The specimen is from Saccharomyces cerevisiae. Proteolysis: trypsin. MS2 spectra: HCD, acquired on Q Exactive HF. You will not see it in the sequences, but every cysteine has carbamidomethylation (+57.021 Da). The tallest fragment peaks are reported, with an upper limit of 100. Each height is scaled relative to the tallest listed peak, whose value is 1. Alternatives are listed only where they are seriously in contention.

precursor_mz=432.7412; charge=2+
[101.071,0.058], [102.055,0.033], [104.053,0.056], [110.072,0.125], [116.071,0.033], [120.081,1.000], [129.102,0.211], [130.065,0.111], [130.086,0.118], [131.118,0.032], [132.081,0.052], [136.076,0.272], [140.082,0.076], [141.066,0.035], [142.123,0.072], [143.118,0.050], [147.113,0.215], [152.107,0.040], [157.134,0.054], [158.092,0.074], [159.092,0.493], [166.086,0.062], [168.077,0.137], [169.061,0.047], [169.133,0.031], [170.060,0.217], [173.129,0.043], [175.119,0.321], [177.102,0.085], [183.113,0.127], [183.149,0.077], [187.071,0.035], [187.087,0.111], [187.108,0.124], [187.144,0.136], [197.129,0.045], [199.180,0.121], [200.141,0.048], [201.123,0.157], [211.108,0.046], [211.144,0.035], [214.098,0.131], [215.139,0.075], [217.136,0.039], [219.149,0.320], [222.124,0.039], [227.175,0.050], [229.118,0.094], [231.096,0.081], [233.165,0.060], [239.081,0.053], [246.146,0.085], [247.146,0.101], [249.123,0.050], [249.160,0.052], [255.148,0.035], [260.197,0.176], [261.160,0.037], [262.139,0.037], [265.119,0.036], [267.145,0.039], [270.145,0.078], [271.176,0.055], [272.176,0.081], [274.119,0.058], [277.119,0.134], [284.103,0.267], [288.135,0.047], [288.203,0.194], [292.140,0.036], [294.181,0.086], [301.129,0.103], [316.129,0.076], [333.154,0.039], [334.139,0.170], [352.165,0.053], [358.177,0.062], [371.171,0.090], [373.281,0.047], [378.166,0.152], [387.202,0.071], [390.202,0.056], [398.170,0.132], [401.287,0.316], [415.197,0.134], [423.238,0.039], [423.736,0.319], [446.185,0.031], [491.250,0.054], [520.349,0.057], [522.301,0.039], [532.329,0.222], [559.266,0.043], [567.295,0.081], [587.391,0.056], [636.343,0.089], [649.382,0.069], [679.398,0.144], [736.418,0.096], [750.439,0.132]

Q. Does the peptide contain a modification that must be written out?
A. The answer is no.

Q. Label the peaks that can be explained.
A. 175.119 y1; 288.203 y2; 401.287 y3; 532.329 y4; 679.398 y5; 736.418 y6; 333.154 b3; 271.176 y2-NH3; 168.077 b2-H2O; 169.061 b2-NH3; 316.129 b3-NH3; 446.185 b4-H2O; 559.266 b5-H2O; 101.071 a1; 158.092 a2; 423.736 p-H2O^2+; 104.053 M immonium; 120.081 F immonium

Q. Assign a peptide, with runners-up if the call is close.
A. QGFMLIR
Certainty: very high